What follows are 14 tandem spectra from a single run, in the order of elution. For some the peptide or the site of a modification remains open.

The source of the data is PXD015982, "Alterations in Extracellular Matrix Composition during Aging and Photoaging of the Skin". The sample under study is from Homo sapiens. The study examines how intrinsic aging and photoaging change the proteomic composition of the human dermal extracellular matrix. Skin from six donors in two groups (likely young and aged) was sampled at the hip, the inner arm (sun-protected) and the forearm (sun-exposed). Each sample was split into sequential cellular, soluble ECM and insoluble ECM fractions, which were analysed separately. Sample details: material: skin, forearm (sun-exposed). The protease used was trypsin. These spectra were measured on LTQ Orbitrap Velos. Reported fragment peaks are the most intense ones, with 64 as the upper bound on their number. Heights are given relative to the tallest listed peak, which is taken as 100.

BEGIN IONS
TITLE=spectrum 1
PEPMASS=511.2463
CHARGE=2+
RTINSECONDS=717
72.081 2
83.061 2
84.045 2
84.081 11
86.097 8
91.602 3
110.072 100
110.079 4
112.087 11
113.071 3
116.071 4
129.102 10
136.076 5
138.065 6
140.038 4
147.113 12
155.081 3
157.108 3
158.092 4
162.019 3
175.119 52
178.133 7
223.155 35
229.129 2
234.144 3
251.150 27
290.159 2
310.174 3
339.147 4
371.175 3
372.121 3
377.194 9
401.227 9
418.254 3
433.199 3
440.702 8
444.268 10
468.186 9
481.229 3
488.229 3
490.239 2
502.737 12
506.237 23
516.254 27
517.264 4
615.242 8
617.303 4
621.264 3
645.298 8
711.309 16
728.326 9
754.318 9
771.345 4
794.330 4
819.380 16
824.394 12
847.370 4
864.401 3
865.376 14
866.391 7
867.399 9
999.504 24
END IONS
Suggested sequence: no confident match
Observed mass: 1020.478 Da

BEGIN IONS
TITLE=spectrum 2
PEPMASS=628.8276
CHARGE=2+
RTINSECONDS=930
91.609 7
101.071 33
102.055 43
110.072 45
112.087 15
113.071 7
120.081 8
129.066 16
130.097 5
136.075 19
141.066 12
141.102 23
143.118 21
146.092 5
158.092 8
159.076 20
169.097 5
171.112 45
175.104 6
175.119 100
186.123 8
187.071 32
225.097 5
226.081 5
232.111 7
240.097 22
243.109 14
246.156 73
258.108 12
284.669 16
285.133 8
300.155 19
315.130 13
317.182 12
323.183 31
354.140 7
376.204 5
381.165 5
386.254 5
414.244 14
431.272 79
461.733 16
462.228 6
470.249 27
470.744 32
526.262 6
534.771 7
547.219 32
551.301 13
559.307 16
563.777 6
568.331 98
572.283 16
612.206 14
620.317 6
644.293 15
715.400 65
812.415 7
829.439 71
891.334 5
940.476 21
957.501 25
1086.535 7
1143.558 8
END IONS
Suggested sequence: LGEQNFHK(cam)AR, 0.75; alternatively something unlisted, 0.25
Observed mass: 1255.641 Da
Peak assignments: 175.119 is y1 | 246.156 is y2 | 431.272 is y3 | 568.331 is y4 | 715.400 is y5 | 829.439 is y6 | 957.501 is y7 | 1086.535 is y8 | 1143.558 is y9 | 572.283 is y9++ | 171.112 is b2 | 300.155 is b3 | 158.092 is y1-NH3 | 414.244 is y3-NH3 | 551.301 is y4-NH3 | 812.415 is y6-NH3 | 940.476 is y7-NH3 | 470.744 is y7-NH3++ | 534.771 is y8-H2O++ | 563.777 is y9-NH3++ | 143.118 is a2 | 620.317 is precursor-NH3++ | 159.076 is internal GE-CO | 187.071 is internal GE | 240.097 is internal EQ-H2O | 243.109 is internal QN | 258.108 is internal EQ | 285.133 is internal FH | 315.130 is internal GEQ | 323.183 is internal HK(cam) | 470.249 is internal FHK(cam) | 101.071 is Q immonium | 102.055 is E immonium | 110.072 is H immonium | 112.087 is R-NH3 immonium | 120.081 is F immonium

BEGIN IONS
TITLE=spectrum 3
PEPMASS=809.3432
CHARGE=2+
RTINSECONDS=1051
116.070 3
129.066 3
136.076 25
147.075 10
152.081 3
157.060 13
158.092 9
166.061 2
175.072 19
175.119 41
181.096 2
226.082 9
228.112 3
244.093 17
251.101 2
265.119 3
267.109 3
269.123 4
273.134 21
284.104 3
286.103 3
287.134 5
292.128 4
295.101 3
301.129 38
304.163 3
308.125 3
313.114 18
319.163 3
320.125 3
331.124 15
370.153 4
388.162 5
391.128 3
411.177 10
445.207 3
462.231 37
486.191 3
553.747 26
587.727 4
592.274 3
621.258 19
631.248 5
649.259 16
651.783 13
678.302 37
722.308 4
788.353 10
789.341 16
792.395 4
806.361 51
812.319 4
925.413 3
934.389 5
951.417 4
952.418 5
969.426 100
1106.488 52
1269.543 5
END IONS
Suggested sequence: SSSSYHYQSEGTER, 0.99
Calculated mass: 1616.6703 Da | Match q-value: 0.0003 | Taxon: Homo sapiens | Observed mass: 1616.672 Da
Peak assignments: 175.119 is y1 | 304.163 is y2 | 462.231 is y4 | 678.302 is y6 | 806.361 is y7 | 969.426 is y8 | 1106.488 is y9 | 553.747 is y9++ | 1269.543 is y10 | 722.308 is y12++ | 175.072 is b2 | 649.259 is b6 | 812.319 is b7 | 158.092 is y1-NH3 | 287.134 is y2-NH3 | 445.207 is y4-NH3 | 788.353 is y7-H2O | 789.341 is y7-NH3 | 951.417 is y8-H2O | 157.060 is b2-H2O | 244.093 is b3-H2O | 331.124 is b4-H2O | 631.248 is b6-H2O | 147.075 is a2 | 621.258 is a6 | 251.101 is internal SY | 273.134 is internal YH-CO | 292.128 is internal YQ | 301.129 is internal YH | 370.153 is internal SYH-H2O | 388.162 is internal SYH | 136.076 is Y immonium

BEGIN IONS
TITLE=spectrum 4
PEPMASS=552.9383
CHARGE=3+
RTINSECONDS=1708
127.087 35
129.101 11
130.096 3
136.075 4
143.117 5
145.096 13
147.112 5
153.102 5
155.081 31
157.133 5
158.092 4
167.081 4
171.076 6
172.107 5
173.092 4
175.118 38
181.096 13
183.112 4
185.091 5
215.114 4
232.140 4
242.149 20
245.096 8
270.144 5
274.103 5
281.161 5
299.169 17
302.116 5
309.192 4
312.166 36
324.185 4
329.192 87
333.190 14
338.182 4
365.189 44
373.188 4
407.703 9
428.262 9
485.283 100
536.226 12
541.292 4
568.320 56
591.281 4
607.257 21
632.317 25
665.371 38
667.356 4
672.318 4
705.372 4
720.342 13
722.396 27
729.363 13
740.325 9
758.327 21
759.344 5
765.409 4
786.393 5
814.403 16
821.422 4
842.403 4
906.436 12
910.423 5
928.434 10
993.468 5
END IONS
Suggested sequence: GP(ox)KGETGDLGPM(ox)GVPGR, 0.60; alternatively something unlisted, 0.40
Observed mass: 1655.793 Da
Peak assignments: 175.118 is y1 | 232.140 is y2 | 329.192 is y3 | 428.262 is y4 | 485.283 is y5 | 632.317 is y6 | 729.363 is y7 | 365.189 is y7++ | 786.393 is y8 | 171.076 is b2 | 299.169 is b3 | 758.327 is b8 | 928.434 is b10 | 158.092 is y1-NH3 | 215.114 is y2-NH3 | 312.166 is y3-NH3 | 568.320 is y6-CH4SO | 665.371 is y7-CH4SO | 333.190 is y7-CH4SO++ | 722.396 is y8-CH4SO | 281.161 is b3-H2O | 338.182 is b4-H2O | 740.325 is b8-H2O | 910.423 is b10-H2O | 127.087 is internal GP-CO | 155.081 is internal GP | 242.149 is internal P(ox)K | 245.096 is internal PM(ox) | 274.103 is internal TGD | 302.116 is internal GPM(ox)

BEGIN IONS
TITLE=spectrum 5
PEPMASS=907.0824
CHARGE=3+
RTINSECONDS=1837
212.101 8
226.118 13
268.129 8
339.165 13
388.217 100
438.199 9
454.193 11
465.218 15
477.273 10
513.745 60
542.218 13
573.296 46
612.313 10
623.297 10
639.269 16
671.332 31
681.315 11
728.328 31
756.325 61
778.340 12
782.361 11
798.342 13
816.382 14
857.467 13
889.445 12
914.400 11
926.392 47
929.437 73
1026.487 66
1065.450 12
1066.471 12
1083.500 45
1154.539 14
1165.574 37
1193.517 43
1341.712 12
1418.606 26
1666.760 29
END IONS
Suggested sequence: GAP(ox)GDRGEP(ox)GPP(ox)GPAGFAGPP(ox)GADGQP(ox)GAK, 0.35; alternatively something unlisted, 0.65
Observed mass: 2718.225 Da
Peak assignments: 388.217 is y4 | 573.296 is y6 | 816.382 is y9 | 929.437 is y10 | 465.218 is y10++ | 1026.487 is y11 | 513.745 is y11++ | 1083.500 is y12 | 1154.539 is y13 | 756.325 is b8 | 926.392 is b10 | 1193.517 is b13 | 1066.471 is y12-NH3 | 1065.450 is b24-NH3++ | 728.328 is a8 | 226.118 is internal GPA | 268.129 is internal P(ox)GP | 339.165 is internal P(ox)GPA | 438.199 is internal P(ox)GPP(ox)G | 454.193 is internal PP(ox)GAD | 542.218 is internal P(ox)GADGQ

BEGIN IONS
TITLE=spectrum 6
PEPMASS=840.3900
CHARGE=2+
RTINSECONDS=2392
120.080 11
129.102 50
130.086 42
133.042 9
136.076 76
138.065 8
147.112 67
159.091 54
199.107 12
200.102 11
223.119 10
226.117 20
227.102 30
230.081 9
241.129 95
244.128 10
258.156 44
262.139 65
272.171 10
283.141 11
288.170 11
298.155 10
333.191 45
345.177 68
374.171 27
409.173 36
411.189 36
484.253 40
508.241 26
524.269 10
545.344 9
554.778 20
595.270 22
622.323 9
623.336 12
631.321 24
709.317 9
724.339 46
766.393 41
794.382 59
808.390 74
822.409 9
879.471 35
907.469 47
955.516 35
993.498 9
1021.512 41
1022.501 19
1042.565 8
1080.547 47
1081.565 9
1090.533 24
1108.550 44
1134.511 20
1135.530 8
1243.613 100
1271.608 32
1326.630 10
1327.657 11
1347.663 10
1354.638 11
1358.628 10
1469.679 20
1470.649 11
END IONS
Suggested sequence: TRPEFYLNSYM(ox)N(deam)K, 0.99
Calculated mass: 1678.7661 Da | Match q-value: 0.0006 | Taxon: Homo sapiens | Observed mass: 1678.765 Da
Peak assignments: 147.112 is y1 | 262.139 is y2 | 409.173 is y3 | 258.156 is b2 | 484.253 is b4 | 631.321 is b5 | 794.382 is b6 | 907.469 is b7 | 1021.512 is b8 | 1108.550 is b9 | 554.778 is b9++ | 1271.608 is b10 | 129.102 is y1-H2O | 130.086 is y1-NH3 | 244.128 is y2-H2O | 345.177 is y3-CH4SO | 508.241 is y4-CH4SO | 595.270 is y5-CH4SO | 709.317 is y6-CH4SO | 1358.628 is y11-CH4SO | 241.129 is b2-NH3 | 1090.533 is b9-H2O | 1354.638 is b11-CH4SO | 1469.679 is b12-CH4SO | 766.393 is a6 | 879.471 is a7 | 1080.547 is a9 | 1243.613 is a10 | 808.390 is precursor-CH4SO++ | 199.107 is internal PE-CO | 227.102 is internal PE | 374.171 is internal PEF | 120.080 is F immonium | 136.076 is Y immonium

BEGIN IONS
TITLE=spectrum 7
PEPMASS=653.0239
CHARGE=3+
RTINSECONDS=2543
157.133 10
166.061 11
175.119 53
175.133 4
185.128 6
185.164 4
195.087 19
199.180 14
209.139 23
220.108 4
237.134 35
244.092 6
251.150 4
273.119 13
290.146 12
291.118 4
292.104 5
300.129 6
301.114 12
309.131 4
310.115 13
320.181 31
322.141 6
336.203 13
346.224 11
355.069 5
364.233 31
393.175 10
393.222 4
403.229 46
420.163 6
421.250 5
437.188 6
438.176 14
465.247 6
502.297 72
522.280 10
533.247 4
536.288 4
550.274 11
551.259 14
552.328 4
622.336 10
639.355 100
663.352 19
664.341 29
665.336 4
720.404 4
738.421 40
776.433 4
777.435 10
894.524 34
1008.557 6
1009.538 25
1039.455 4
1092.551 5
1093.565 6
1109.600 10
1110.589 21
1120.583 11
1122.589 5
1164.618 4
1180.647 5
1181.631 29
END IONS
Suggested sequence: IIHGNQIATN(deam)GVVHVIDR, 0.95
Calculated mass: 1956.0541 Da | Taxon: Homo sapiens | Observed mass: 1956.050 Da
Peak assignments: 175.119 is y1 | 290.146 is y2 | 403.229 is y3 | 502.297 is y4 | 639.355 is y5 | 320.181 is y5++ | 738.421 is y6 | 894.524 is y8 | 1009.538 is y9 | 1110.589 is y10 | 1181.631 is y11 | 364.233 is b3 | 421.250 is b4 | 663.352 is b6 | 776.433 is b7 | 1120.583 is b11 | 273.119 is y2-NH3 | 622.336 is y5-NH3 | 720.404 is y6-H2O | 1093.565 is y10-NH3 | 346.224 is b3-H2O | 199.180 is a2 | 157.133 is internal IA-CO | 185.128 is internal IA | 195.087 is internal HG | 209.139 is internal VH-CO | 237.134 is internal VH | 251.150 is internal IH | 300.129 is internal GNQ | 309.131 is internal HGN | 336.203 is internal VVH | 393.222 is internal GVVH | 437.188 is internal HGNQ | 465.247 is internal HVID

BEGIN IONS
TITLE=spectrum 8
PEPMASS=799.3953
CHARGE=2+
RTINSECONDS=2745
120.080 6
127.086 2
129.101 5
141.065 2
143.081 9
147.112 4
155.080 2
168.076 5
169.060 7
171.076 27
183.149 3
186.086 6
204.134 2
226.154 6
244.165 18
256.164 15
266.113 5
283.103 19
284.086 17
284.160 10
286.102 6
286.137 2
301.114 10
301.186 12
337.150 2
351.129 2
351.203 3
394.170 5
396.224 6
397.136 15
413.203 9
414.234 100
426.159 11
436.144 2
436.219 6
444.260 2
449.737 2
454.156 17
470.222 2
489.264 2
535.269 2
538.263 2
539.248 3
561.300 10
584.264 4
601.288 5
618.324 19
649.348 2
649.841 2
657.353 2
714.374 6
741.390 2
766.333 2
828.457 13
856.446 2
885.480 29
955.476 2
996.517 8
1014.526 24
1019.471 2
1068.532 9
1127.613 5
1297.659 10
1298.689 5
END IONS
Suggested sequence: QGDP(ox)GIEGPIGFP(ox)GPK, 0.75; alternatively something unlisted, 0.25
Observed mass: 1596.776 Da
Peak assignments: 147.112 is y1 | 244.165 is y2 | 301.186 is y3 | 414.234 is y4 | 561.300 is y5 | 618.324 is y6 | 828.457 is y8 | 885.480 is y9 | 1014.526 is y10 | 1127.613 is y11 | 1297.659 is y13 | 649.348 is y13++ | 186.086 is b2 | 301.114 is b3 | 584.264 is b6 | 129.101 is y1-H2O | 226.154 is y2-H2O | 284.160 is y3-NH3 | 396.224 is y4-H2O | 601.288 is y6-NH3 | 714.374 is y7-NH3 | 996.517 is y10-H2O | 168.076 is b2-H2O | 169.060 is b2-NH3 | 283.103 is b3-H2O | 284.086 is b3-NH3 | 397.136 is b4-NH3 | 454.156 is b5-NH3 | 1019.471 is b11-H2O | 127.086 is internal GP-CO | 143.081 is internal P(ox)G-CO | 155.080 is internal GP | 171.076 is internal P(ox)G | 286.102 is internal GDP(ox) | 413.203 is internal P(ox)GIE | 470.222 is internal P(ox)GIEG | 120.080 is F immonium

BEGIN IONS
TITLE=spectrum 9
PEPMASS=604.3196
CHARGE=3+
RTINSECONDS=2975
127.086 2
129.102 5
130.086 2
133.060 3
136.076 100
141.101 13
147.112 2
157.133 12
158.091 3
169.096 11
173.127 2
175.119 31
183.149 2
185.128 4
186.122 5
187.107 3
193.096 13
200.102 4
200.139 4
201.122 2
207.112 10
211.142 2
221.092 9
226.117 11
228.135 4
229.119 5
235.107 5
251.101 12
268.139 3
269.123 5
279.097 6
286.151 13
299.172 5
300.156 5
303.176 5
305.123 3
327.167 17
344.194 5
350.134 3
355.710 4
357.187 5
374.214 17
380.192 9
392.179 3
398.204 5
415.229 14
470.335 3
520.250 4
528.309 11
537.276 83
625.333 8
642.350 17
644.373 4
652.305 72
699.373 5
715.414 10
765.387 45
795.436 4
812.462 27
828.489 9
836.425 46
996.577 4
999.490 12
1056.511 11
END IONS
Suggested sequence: (cam)-TGKALNLGYALDYAQR, 0.45; alternatively TGK(cam)ALNLGYALDYAQR, 0.25; alternatively something unlisted, 0.30
Positional isomers that this scan does not fully resolve.
Observed mass: 1809.937 Da
Peak assignments, assuming the first: 175.119 is y1 | 303.176 is y2 | 374.214 is y3 | 537.276 is y4 | 652.305 is y5 | 765.387 is y6 | 836.425 is y7 | 999.490 is y8 | 1056.511 is y9 | 344.194 is b3 | 415.229 is b4 | 528.309 is b5 | 642.350 is b6 | 812.462 is b8 | 158.091 is y1-NH3 | 286.151 is y2-NH3 | 357.187 is y3-NH3 | 520.250 is y4-NH3 | 327.167 is b3-NH3 | 398.204 is b4-NH3 | 625.333 is b6-NH3 | 795.436 is b8-NH3 | 157.133 is internal AL-CO | 185.128 is internal AL | 186.122 is internal GK | 193.096 is internal GY-CO | 200.102 is internal AQ | 200.139 is internal KA | 201.122 is internal LD-CO | 207.112 is internal YA-CO | 221.092 is internal GY | 228.135 is internal LN | 229.119 is internal LD | 235.107 is internal YA | 251.101 is internal DY-CO | 279.097 is internal DY | 299.172 is internal ALN | 300.156 is internal ALD | 350.134 is internal DYA | 392.179 is internal LDY | 136.076 is Y immonium

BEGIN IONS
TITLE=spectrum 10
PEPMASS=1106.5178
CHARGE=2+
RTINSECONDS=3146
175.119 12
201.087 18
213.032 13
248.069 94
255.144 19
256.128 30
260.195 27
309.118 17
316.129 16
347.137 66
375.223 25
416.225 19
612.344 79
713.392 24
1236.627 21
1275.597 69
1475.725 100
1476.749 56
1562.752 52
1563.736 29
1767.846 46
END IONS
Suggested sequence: SC(cam)VVGFSSLSSC(cam)EVTPVGSPR, 0.90
Calculated mass: 2211.0300 Da | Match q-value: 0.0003 | Taxon: Homo sapiens | Observed mass: 2211.021 Da
Peak assignments: 175.119 is y1 | 416.225 is y4 | 612.344 is y6 | 713.392 is y7 | 1275.597 is y12 | 1475.725 is y14 | 1562.752 is y15 | 248.069 is b2 | 347.137 is b3 | 255.144 is y2-NH3

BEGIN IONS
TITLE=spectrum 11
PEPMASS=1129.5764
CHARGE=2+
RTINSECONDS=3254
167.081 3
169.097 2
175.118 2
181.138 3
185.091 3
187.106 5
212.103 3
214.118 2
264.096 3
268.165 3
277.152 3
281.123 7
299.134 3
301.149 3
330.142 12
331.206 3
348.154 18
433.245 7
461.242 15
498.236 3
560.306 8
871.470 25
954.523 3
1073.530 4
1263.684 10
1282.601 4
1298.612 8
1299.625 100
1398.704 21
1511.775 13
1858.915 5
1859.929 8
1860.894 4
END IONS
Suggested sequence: VSVNPSYLVPESDYTNNVVR(+6), 0.90
Calculated mass: 2257.1322 Da | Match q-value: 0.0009 | Taxon: Homo sapiens | Observed mass: 2257.138 Da
Peak assignments: 181.138 is y1 | 871.470 is y7 | 1073.530 is y9 | 1299.625 is y11 | 1398.704 is y12 | 1511.775 is y13 | 1858.915 is y16 | 187.106 is b2 | 1282.601 is y11-NH3 | 169.097 is b2-H2O | 268.165 is b3-H2O | 167.081 is internal PS-H2O | 185.091 is internal PS | 212.103 is internal NP | 214.118 is internal VN | 277.152 is internal YL | 281.123 is internal NPS-H2O | 299.134 is internal NPS | 301.149 is internal SVN | 330.142 is internal TNN | 348.154 is internal PSY | 560.306 is internal PSYLV | 1859.929 is y16 M+1

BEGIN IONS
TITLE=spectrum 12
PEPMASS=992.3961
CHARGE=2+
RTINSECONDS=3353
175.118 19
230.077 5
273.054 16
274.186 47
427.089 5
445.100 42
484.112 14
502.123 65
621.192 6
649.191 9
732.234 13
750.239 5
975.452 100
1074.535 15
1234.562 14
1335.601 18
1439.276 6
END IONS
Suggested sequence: C(pyrocam)EDGGFTC(cam)VPLC(cam)SEDVR, 0.75; alternatively something unlisted, 0.25
Observed mass: 1982.778 Da
Peak assignments: 175.118 is y1 | 274.186 is y2 | 975.452 is y8 | 1074.535 is y9 | 1234.562 is y10 | 1335.601 is y11 | 273.054 is b2 | 445.100 is b4 | 502.123 is b5 | 649.191 is b6 | 750.239 is b7 | 427.089 is b4-H2O | 484.112 is b5-H2O | 732.234 is b7-H2O | 230.077 is internal DGG

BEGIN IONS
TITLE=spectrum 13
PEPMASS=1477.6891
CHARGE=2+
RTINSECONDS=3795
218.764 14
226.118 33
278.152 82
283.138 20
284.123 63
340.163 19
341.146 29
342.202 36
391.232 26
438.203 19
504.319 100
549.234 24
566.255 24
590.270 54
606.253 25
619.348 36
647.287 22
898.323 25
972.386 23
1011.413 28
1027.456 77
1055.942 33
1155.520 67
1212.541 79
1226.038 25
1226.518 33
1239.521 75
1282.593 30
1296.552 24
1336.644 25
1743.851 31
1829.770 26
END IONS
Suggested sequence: GPEGPQGPP(ox)GHQGPP(ox)GPDEC(cam)EILDIIMK, 0.30; alternatively something unlisted, 0.70
Observed mass: 2953.364 Da
Peak assignments: 278.152 is y2 | 391.232 is y3 | 504.319 is y4 | 619.348 is y5 | 284.123 is b3 | 341.146 is b4 | 438.203 is b5 | 566.255 is b6 | 1027.456 is b11 | 1155.520 is b12 | 1212.541 is b13 | 1226.038 is b24++ | 1282.593 is b25++ | 549.234 is b6-NH3 | 606.253 is b7-NH3 | 226.118 is internal PQ | 283.138 is internal GPQ | 340.163 is internal GPQG | 342.202 is internal ILD | 590.270 is internal PP(ox)GHQG

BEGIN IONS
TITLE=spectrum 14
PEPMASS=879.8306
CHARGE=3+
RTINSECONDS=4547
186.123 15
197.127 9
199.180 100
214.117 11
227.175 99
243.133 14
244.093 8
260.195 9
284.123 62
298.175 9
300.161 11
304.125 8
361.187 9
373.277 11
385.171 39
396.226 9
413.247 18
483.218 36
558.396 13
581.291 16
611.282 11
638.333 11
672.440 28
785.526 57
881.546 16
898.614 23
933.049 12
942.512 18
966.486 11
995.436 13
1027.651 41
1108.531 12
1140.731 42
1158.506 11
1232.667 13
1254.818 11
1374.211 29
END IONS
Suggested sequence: LLYPADTPVGNDQLLEILNK(cam)LIK, 0.40; alternatively something unlisted, 0.60
Observed mass: 2636.470 Da
Peak assignments: 260.195 is y2 | 373.277 is y3 | 558.396 is y4 | 672.440 is y5 | 785.526 is y6 | 898.614 is y7 | 1027.651 is y8 | 1140.731 is y9 | 227.175 is b2 | 199.180 is a2 | 197.127 is internal PV | 243.133 is internal LE | 244.093 is internal DQ | 284.123 is internal PAD | 298.175 is internal TPV | 385.171 is internal PADT | 413.247 is internal LNK(cam) | 483.218 is internal PVGND | 581.291 is internal PADTPV | 611.282 is internal PVGNDQ